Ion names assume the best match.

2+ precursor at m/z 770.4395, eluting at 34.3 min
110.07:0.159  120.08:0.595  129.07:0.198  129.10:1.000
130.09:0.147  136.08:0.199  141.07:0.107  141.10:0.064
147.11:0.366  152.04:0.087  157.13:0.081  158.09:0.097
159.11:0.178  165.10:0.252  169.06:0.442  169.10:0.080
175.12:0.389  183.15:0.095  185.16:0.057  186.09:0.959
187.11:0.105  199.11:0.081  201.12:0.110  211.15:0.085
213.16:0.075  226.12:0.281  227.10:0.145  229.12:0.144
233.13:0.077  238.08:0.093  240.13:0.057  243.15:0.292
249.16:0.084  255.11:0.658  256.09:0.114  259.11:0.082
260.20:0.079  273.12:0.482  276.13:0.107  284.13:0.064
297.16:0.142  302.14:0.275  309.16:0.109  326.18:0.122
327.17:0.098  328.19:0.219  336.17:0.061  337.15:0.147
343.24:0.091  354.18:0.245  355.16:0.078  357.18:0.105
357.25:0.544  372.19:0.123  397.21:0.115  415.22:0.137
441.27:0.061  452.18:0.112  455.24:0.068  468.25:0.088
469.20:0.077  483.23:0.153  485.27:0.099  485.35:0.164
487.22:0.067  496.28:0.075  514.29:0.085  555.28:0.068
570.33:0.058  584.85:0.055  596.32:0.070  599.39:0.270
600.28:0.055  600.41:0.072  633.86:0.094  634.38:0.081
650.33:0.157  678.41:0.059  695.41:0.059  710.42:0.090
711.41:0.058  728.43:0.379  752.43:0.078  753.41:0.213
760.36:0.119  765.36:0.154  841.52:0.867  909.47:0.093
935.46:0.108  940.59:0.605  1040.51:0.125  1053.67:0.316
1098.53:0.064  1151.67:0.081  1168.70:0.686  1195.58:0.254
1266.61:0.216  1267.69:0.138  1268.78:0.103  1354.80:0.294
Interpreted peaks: 147.11 (y1), 260.20 (y2), 357.25 (y3), 485.35 (y4), 599.39 (y5), 728.43 (y6), 841.52 (y7), 940.59 (y8), 1053.67 (y9), 1168.70 (y10), 584.85 (y10²⁺), 1354.80 (y12), 186.09 (b2), 273.12 (b3), 372.19 (b4), 487.22 (b5), 129.10 (y1-H2O), 130.09 (y1-NH3), 710.42 (y6-H2O), 1151.67 (y10-NH3), 169.06 (b2-NH3), 255.11 (b3-H2O), 256.09 (b3-NH3), 354.18 (b4-H2O), 355.16 (b4-NH3), 158.09 (a2), 159.11 (internal-SV-CO), 169.10 (internal-SV-H2O), 183.15 (internal-PL-CO), 185.16 (internal-LV-CO), 187.11 (internal-SV), 201.12 (internal-DL-CO), 211.15 (internal-PL), 213.16 (internal-LV), 229.12 (internal-DL), 243.15 (internal-NK), 284.13 (internal-SVD-H2O), 302.14 (internal-SVD), 328.19 (internal-VDL), 357.18 (internal-LEN), 415.22 (internal-SVDL), 441.27 (internal-DLVL), 485.27 (internal-LENK)
Leading candidate: GQSVDLVLENKPLK, 99%
Modified residues: none; Theoretical neutral mass: 1538.8668 Da; Bond coverage: 12 of 13; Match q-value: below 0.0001

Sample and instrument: Digestion enzyme: trypsin. Tandem mass spectra were obtained by HCD.